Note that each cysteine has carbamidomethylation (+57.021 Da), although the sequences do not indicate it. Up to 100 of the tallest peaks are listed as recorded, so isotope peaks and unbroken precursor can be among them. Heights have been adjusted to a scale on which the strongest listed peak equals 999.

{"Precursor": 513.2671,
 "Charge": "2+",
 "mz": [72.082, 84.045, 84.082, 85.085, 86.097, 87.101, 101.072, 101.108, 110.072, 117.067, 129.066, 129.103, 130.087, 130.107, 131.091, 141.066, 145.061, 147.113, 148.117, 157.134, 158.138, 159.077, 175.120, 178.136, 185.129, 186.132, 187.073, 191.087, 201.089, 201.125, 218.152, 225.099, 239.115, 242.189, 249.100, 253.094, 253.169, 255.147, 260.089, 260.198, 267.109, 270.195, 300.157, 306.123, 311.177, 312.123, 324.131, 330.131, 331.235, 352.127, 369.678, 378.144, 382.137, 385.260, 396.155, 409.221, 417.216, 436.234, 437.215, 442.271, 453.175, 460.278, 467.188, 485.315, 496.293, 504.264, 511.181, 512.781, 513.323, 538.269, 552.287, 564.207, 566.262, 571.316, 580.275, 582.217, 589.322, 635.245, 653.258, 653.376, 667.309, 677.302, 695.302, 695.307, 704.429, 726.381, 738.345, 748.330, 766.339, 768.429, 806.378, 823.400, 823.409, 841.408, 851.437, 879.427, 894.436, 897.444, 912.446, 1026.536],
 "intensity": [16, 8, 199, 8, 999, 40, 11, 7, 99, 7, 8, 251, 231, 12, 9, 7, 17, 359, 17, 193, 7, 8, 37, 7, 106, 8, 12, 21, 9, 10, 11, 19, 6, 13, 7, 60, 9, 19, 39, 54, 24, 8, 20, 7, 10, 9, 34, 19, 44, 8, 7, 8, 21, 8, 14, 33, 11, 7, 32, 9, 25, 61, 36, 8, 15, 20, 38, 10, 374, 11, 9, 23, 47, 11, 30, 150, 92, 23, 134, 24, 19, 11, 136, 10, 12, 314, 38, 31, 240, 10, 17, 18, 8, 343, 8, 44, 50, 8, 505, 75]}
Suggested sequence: IADHEEALK, 0.99
PTMs: none | Chemical formula: C44H72N12O16 | Monoisotopic mass: 1024.5189 Da | Explained intensity: 80% | Backbone bonds with an ion: 8 of 8 | Residues the ladder does not order: none
Labelled peaks:
ion	m/z
L/I immonium	86.097
y8	912.446
y1	147.113
y7	841.408
y6	726.381
y1-H2O	129.103
b7	766.339
y1-NH3	130.087
K-NH3 immonium	84.082
a2	157.134
b6	695.302
b2	185.129
H immonium	110.072
y5	589.322
y4	460.278
internal DH	253.094
y2	260.198
y8-H2O	894.436
b5	566.262
y3	331.235
b8	879.427
L/I immonium M+1	87.101
internal DHEE	511.181
a7	738.345
internal HEEA	467.188
internal ADH	324.131
a4	409.221
b4	437.215
b7-H2O	748.330
internal ADHE	453.175
internal HE	267.109
internal DHE	382.137
p-H2O^2	504.264
b3	300.157
internal EEA	330.131
internal DH-CO	225.099
a6	667.309
y7-H2O	823.400
y1 M+1	148.117
internal HEE	396.155
y2-H2O	242.189
internal AD	187.073
y1-H2O M+1	130.107
y5-H2O	571.316
internal EA	201.089
y4-H2O	442.271
y1-NH3 M+1	131.091
internal EEA-H2O	312.123
E-H2O immonium	84.045
internal AD-CO	159.077
K-NH3 immonium M+1	85.085
internal HEE-H2O	378.144
b2 M+1	186.132
a2 M+1	158.138
internal HE-H2O	249.100
K immonium	101.108
internal HE-CO	239.115

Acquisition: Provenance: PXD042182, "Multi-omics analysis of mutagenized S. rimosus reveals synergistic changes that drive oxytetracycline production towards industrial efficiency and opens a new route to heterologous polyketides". Biological source: Streptomyces rimosus subsp. rimosus. The sample: material: cells. Digested with trypsin. The measurements were made on Q Exactive HF. Fragment peaks have been charge-reduced to 1+ wherever their charge could be determined.